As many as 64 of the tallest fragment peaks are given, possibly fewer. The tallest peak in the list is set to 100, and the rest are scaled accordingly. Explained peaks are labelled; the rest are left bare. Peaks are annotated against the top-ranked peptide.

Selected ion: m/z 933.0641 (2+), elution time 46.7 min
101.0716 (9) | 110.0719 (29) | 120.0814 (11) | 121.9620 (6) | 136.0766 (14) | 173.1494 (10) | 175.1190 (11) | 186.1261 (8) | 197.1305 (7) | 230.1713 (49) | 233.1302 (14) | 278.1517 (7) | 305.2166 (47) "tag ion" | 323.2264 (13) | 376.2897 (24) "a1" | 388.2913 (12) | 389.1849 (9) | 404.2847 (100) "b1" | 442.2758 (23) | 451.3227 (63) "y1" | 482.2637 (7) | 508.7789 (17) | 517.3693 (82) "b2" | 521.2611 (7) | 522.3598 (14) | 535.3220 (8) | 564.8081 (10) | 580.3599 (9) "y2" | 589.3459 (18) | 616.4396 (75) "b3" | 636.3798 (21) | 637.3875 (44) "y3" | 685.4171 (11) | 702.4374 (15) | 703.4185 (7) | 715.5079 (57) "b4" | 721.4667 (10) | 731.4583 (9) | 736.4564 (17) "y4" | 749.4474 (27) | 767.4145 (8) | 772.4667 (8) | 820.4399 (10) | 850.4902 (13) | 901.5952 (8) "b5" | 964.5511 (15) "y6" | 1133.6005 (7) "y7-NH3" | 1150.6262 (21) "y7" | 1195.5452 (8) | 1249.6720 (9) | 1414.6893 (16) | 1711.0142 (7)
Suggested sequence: [TMTpro]-VIVVWNNVGEK[TMTpro], 0.99
Elemental formula: C74[13C]14H143N17[15N]4O22
Precursor error: +3.7 ppm
Bonds covered: 9 of 10
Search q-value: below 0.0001
Order not shown by the fragments: none

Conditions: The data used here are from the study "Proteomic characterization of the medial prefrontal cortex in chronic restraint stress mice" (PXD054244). Sample from Mus musculus. Sample details: material: medial prefrontal cortex. Proteolytic enzyme: trypsin. Acquisition was done on Orbitrap Fusion Lumos.